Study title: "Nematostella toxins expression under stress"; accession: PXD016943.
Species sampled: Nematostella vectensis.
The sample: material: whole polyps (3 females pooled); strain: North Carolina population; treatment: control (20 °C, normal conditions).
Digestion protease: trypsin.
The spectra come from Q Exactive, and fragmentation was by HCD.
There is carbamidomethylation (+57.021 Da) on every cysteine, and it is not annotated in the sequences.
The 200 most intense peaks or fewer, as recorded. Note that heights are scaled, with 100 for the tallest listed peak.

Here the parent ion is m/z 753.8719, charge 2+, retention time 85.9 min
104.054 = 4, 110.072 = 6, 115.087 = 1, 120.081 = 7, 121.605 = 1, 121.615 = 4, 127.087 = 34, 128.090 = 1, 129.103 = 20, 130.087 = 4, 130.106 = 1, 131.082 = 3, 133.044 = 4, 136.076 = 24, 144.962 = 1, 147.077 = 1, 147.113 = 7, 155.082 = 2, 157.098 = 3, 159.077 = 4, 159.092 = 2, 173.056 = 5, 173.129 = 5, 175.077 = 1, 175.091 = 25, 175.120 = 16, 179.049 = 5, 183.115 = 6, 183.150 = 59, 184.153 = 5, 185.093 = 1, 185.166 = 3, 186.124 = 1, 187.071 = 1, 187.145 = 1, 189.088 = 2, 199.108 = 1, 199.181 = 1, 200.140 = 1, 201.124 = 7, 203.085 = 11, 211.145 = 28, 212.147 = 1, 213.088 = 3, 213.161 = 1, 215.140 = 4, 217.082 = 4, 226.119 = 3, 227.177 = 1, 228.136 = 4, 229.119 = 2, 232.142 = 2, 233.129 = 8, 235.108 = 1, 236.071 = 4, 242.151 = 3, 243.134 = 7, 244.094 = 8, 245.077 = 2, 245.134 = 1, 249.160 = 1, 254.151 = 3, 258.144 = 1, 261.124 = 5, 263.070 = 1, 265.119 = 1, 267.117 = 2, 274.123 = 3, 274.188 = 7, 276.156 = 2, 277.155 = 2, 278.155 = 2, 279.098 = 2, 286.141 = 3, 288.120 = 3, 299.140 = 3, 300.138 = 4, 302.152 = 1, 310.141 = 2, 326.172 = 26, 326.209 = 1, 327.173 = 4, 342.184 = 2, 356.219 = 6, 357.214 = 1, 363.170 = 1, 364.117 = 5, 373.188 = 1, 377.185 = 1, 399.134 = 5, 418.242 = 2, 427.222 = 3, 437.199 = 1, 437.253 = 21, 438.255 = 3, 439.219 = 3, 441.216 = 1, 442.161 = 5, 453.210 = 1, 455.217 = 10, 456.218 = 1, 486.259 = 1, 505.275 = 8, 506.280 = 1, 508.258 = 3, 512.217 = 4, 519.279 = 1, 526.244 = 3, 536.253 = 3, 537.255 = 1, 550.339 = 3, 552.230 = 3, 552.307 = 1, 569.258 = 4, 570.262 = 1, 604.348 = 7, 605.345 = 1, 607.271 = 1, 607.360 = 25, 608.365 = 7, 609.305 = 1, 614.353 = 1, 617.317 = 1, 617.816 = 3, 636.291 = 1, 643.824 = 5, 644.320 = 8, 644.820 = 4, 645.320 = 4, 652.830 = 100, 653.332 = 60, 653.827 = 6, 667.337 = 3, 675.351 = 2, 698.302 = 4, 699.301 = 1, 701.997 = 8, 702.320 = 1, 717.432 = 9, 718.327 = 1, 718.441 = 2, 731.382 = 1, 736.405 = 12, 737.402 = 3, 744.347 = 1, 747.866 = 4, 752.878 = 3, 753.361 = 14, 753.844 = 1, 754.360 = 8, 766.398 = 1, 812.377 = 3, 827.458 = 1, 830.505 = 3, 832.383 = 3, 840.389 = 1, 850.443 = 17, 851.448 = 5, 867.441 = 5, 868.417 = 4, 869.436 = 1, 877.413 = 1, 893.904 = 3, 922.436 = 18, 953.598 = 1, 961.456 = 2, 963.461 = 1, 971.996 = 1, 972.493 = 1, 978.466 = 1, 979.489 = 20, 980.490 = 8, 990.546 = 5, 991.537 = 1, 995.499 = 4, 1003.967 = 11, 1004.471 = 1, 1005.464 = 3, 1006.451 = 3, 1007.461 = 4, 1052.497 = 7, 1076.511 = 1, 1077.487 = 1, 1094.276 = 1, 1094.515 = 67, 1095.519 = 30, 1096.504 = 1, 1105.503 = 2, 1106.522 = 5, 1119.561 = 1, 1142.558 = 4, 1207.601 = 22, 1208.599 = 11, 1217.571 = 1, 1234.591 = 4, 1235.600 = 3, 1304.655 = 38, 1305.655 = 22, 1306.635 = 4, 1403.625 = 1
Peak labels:
* 104.054 = imm(M)
* 136.076 = imm(Y)
* 159.077 = int EG-CO
* 175.091 = a2
* 175.120 = y1
* 183.150 = int PL-CO
* 184.153 = int PL-CO iso1
* 187.071 = int EG
* 201.124 = int LD-CO
* 203.085 = b2
* 211.145 = int PL
* 212.147 = int PL iso1
* 217.082 = int DE-CO
* 229.119 = int LD
* 244.094 = int EN
* 245.077 = int DE
* 249.160 = int IY-CO
* 274.188 = y2
* 277.155 = int IY
* 300.138 = b3
* 326.172 = int PLD
* 327.173 = int PLD iso1
* 342.184 = int MPL
* 437.253 = y3
* 438.255 = y3 iso1
* 455.217 = int PLDE
* 456.218 = int PLDE iso1
* 550.339 = y4
* 569.258 = int PLDEN
* 570.262 = int PLDEN iso1
* 607.360 = y5
* 608.365 = y5 iso1
* 643.824 = y11-H2O++
* 644.320 = y11-NH3++
* 644.820 = y11-NH3++ iso1
* 645.320 = y11-NH3++ iso2
* 652.830 = y11++
* 653.332 = y11++ iso1
* 653.827 = y11++ iso2
* 698.302 = int PLDENE
* 699.301 = int PLDENE iso1
* 736.405 = y6
* 737.402 = y6 iso1
* 850.443 = y7
* 851.448 = y7 iso1
* 979.489 = y8
* 980.490 = y8 iso1
* 1076.511 = y9-H2O
* 1077.487 = y9-NH3
* 1094.515 = y9
* 1095.519 = y9 iso1
* 1207.601 = y10
* 1208.599 = y10 iso1
* 1304.655 = y11
* 1305.655 = y11 iso1
Possible sequences:
- AMPLDENEGIYVR	0.99
Molecular formula: C65H103N17O22S | Intensity explained: 62% | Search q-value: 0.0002 | Precursor neutral mass: 1505.729 Da